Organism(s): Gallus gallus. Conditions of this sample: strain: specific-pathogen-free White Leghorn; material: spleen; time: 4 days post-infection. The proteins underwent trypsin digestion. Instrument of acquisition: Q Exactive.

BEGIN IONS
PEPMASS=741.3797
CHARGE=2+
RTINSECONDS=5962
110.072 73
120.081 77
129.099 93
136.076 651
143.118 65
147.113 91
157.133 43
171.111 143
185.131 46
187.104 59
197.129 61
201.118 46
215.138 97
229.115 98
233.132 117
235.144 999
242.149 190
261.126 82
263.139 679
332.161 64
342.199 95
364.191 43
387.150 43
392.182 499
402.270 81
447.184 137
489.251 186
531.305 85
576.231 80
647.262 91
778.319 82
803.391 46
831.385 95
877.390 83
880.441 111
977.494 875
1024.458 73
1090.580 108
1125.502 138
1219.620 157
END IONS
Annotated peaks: 136.08 immonium Y | 147.11 y1 | 235.14 a2 | 263.14 b2 | 332.16 int. PYA | 364.19 a3 | 387.15 int. ADEA | 392.18 b3 | 402.27 y4 | 447.18 int. PYAD | 489.25 y9^2+ | 576.23 int. PYADE | 880.44 y8 | 977.49 y9 | 1090.58 y10 | 1219.62 y11
Best match: YVELPYADEAALK
Assignment confidence: very strong, 99%
Calculated mass: 1480.7450 Da
Share of listed intensity explained: 70%
Bonds covered: 6 of 12
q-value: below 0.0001
Precursor neutral mass: 1480.745 Da